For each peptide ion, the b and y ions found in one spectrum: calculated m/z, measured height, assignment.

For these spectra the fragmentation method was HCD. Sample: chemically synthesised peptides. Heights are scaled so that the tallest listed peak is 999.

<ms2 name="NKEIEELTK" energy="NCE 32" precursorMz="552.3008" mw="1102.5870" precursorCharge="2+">
<masses>147.113 243.145 248.160 361.245 372.182 372.188 479.248 485.272 490.287 495.279 614.314 619.330 732.414 743.357 856.441 861.456 957.489</masses>
<heights>298 281 315 164 354 354 13 85 184 383 78 264 645 80 61 999 38</heights>
<ion>"y1" "b2" "y2" "y3" "b6(2+)" "b3" "b8(2+)" "b4" "y4" "y8(2+)" "b5" "y5" "y6" "b6" "b7" "y7" "b8"</ion>
</ms2>

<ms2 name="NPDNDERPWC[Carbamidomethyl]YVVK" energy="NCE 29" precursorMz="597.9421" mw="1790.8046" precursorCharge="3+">
<masses>147.113 173.128 212.103 246.181 476.241 508.313 554.292 618.813 668.344 676.327 733.348 790.862 839.388 951.476</masses>
<heights>547 69 66 342 179 80 399 999 92 162 559 766 319 261</heights>
<ion>"y1" "y3(2+)" "b2" "y2" "y7(2+)" "y4" "y8(2+)" "y9(2+)" "y5" "y10(2+)" "y11(2+)" "y12(2+)" "y13(2+)" "y7"</ion>
</ms2>

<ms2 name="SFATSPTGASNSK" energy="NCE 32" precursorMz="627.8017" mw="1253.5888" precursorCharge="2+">
<masses>147.113 234.145 235.108 306.145 348.188 381.193 407.193 424.709 435.220 506.257 563.278 664.326 761.379 848.411 949.458 1020.496</masses>
<heights>162 93 714 269 83 229 95 86 169 54 140 305 999 531 377 385</heights>
<ion>"y1" "y2" "b2" "b3" "y3" "y8(2+)" "b4" "y9(2+)" "y4" "y5" "y6" "y7" "y8" "y9" "y10" "y11"</ion>
</ms2>

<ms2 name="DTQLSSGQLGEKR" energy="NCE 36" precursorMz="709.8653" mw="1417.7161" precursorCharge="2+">
<masses>175.119 217.082 303.214 345.140 437.741 458.225 481.257 489.278 537.799 602.362 730.421 787.442 874.474 961.506 1074.590 1202.649</masses>
<heights>168 112 200 207 30 59 42 142 30 109 44 225 397 999 390 61</heights>
<ion>"y1" "b2" "y2" "b3" "y8(2+)" "b4" "y9(2+)" "y4" "y10(2+)" "y5" "y6" "y7" "y8" "y9" "y10" "y11"</ion>
</ms2>

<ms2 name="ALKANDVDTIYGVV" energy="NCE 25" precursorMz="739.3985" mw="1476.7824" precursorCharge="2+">
<masses>118.086 185.128 217.155 274.176 313.223 384.261 437.239 464.740 521.282 550.324 602.814 613.330 631.325 651.371 680.859 712.399 766.398 827.426 928.473 1041.557 1165.573 1204.621 1261.642 1293.668 1360.711</masses>
<heights>111 45 437 213 41 48 432 207 204 27 189 120 874 23 211 211 13 160 322 807 12 341 999 23 67</heights>
<ion>"y1" "b2" "y2" "y3" "b3" "b4" "y4" "b9(2+)" "b10(2+)" "y5" "b11(2+)" "b6" "b12(2+)" "y6" "b13(2+)" "b7" "y7" "b8" "b9" "b10" "y11" "b11" "b12" "y12" "b13"</ion>
</ms2>

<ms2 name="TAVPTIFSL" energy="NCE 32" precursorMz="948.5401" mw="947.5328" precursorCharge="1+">
<masses>173.092 219.134 272.160 366.202 369.213 470.261 479.286 583.345 677.387 730.413 776.455 817.445</masses>
<heights>216 79 248 111 75 110 67 175 999 47 83 21</heights>
<ion>"b2" "y2" "b3" "y3" "b4" "b5" "y4" "b6" "y6" "b7" "y7" "b8"</ion>
</ms2>

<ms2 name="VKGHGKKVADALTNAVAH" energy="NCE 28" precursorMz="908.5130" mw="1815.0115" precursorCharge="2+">
<masses>156.077 227.114 326.182 397.219 422.251 479.272 511.262 602.862 607.367 612.310 653.385 697.891 710.407 725.394 735.462 745.926 766.421 794.931 795.460 796.431 830.978 834.531 858.979 905.568 911.458 982.495 1020.595 1081.564 1091.632 1204.716 1209.659 1305.764 1337.754 1394.775 1419.807 1490.844 1589.912 1660.949</masses>
<heights>690 760 196 68 159 57 77 35 163 93 59 46 111 32 97 573 92 371 775 183 999 104 63 75 74 145 235 108 35 78 128 43 52 69 40 104 257 200</heights>
<ion>"y1" "y2" "y3" "y4" "b4" "b5" "y5" "b12(2+)" "b6" "y6" "b13(2+)" "y14(2+)" "b14(2+)" "y7" "b7" "b15(2+)" "y15(2+)" "y16(2+)" "b16(2+)" "y8" "b17(2+)" "b8" "y17(2+)" "b9" "y9" "y10" "b10" "y11" "b11" "b12" "y12" "b13" "y13" "y14" "b14" "b15" "b16" "b17"</ion>
</ms2>

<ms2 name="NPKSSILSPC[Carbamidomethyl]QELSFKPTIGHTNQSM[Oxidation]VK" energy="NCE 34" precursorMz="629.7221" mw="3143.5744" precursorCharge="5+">
<masses>147.113 212.103 246.181 340.198 414.235 427.230 443.559 480.249 480.732 509.243 514.262 564.291 565.785 608.307 616.309 627.346 664.835 672.347 722.350 728.882 740.430 741.030 773.380 802.417 823.398 827.462 845.933 846.432 1017.478 1031.025 1328.663</masses>
<heights>597 168 143 136 172 149 77 176 132 71 354 218 157 139 142 999 813 75 162 183 399 174 627 159 342 176 214 195 219 100 199</heights>
<ion>"y1" "b2" "y2" "b3" "b8(2+)" "b4" "y12(3+)" "y4" "y8(2+)" "y9(2+)" "b5" "y15(3+)" "y10(2+)" "y5" "y11(2+)" "b6" "y12(2+)" "b18(3+)" "y6" "y13(2+)" "b7" "y19(3+)" "y20(3+)" "y14(2+)" "y7" "b8" "y15(2+)" "b23(3+)" "y9" "y18(2+)" "y12"</ion>
</ms2>

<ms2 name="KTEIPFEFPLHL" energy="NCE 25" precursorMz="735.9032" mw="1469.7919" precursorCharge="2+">
<masses>230.150 269.161 359.193 382.245 472.277 479.298 500.269 545.284 556.811 569.329 626.366 670.356 671.856 716.398 755.409 845.440 902.477 992.509 999.530 1089.562 1112.614 1202.646 1241.656 1342.704</masses>
<heights>75 350 72 23 633 240 36 15 15 25 147 557 9 18 30 102 41 123 999 12 68 196 65 83</heights>
<ion>"b2" "y2" "b3" "y3" "b4" "y4" "y8(2+)" "b9(2+)" "y9(2+)" "b5" "y5" "b11(2+)" "y11(2+)" "b6" "y6" "b7" "y7" "b8" "y8" "b9" "y9" "b10" "y10" "y11"</ion>
</ms2>

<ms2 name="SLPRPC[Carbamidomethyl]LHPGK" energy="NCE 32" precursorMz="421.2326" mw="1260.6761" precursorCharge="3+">
<masses>147.113 201.123 204.134 301.187 438.246 481.255 482.761 531.287 587.829 711.361 808.413 824.445 961.504</masses>
<heights>187 126 270 997 31 8 24 999 13 14 72 13 6</heights>
<ion>"y1" "b2" "y2" "y3" "y4" "b8(2+)" "y8(2+)" "y9(2+)" "y10(2+)" "y6" "y7" "b7" "b8"</ion>
</ms2>